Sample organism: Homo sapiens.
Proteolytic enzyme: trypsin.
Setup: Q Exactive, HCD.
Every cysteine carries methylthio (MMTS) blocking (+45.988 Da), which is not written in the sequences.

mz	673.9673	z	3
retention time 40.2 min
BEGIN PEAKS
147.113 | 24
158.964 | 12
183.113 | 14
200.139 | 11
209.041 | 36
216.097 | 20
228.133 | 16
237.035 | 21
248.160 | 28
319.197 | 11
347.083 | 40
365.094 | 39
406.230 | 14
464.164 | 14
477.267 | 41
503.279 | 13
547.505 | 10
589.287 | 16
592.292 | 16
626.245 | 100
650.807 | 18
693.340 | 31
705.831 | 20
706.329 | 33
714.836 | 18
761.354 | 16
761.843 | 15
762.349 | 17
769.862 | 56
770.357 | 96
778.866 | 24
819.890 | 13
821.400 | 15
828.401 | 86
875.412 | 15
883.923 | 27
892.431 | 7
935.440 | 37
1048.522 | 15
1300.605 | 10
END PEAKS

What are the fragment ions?
y1 +K 147.113; y2 +T 248.160; y3 +A 319.197; y4 +S 406.230; y5 +A 477.267; y6 +D 592.292; y7 +T 693.340; y8 +Q 821.400; y9 +N 935.440; y10 +L 1048.522; y12 +DH 1300.605; y12^2 650.807; y13^2 +Q 714.836; y14^2 +Q 778.866; y15^2 +V 828.401; y16^2 +Q 892.431; b2 +CS 237.035; b3 +Q 365.094; b4 +V 464.164; y13-H2O^2 705.831; y13-NH3^2 706.329; y14-H2O^2 769.862; y14-NH3^2 770.357; y15-NH3^2 819.890; y16-NH3^2 883.923; b3-H2O 347.083; a2 209.041; QV-CO internal 200.139; SQ internal 216.097; QV internal 228.133

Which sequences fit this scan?
1. CSQVQQDHLNQTDASATK	very high, 99%

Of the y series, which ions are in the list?
y1, y2, y3, y4, y5, y6, y7, y8, y9, y10, y12, y13, y14, y15 and y16.

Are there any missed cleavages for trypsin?
None were missed.